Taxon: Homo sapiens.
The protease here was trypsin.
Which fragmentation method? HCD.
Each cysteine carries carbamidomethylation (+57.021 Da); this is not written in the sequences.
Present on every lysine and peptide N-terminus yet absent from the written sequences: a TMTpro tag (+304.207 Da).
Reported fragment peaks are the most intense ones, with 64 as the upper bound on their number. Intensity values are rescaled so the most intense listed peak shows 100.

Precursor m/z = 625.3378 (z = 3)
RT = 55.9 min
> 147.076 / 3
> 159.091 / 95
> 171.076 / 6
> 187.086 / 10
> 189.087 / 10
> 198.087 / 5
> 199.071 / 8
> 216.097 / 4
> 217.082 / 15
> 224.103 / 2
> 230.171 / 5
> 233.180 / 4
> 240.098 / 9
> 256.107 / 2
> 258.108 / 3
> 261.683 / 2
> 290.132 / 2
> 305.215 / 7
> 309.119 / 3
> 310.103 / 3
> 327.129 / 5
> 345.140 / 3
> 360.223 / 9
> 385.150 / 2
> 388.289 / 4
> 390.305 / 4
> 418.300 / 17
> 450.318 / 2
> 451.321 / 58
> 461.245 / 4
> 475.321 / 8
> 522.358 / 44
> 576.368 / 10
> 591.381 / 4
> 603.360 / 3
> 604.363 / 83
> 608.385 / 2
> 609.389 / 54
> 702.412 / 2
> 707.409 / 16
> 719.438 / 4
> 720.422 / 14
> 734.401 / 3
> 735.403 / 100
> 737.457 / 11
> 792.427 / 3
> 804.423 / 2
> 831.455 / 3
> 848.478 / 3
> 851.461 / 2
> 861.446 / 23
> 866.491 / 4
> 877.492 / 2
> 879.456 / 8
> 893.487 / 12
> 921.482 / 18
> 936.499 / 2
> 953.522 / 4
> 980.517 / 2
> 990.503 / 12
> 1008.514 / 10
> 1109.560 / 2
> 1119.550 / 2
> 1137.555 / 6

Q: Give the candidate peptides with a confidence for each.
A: LGEMWSEQSAK
Assignment confidence: 0.99

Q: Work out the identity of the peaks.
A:
451.321,y1
522.358,y2
261.683,y2 2+
609.389,y3
866.491,y5
953.522,y6
418.300,b1
475.321,b2
604.363,b3
735.403,b4
921.482,b5
1008.514,b6
1137.555,b7
591.381,y3-H2O
719.438,y4-H2O
720.422,y4-NH3
360.223,y4-H2O 2+
848.478,y5-H2O
936.499,y6-NH3
990.503,b6-H2O
1119.550,b7-H2O
390.305,a1
576.368,a3
707.409,a4
893.487,a5
980.517,a6
1109.560,a7
189.087,internal-SE-CO
198.087,internal-QS-H2O
199.071,internal-SE-H2O
216.097,internal-QS
217.082,internal-SE
240.098,internal-EQ-H2O
258.108,internal-EQ
327.129,internal-SEQ-H2O
345.140,internal-SEQ
159.091,imm. W
305.215,tag ion

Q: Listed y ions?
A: y1, y2, y3, y5 and y6.

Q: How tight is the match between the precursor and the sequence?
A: +0.8 ppm, based on a calculated m/z of 625.3373.

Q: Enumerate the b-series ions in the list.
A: b1, b2, b3, b4, b5, b6 and b7.

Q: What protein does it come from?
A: High mobility group protein B2 (HMGB2, P26583), residues 129 to 139.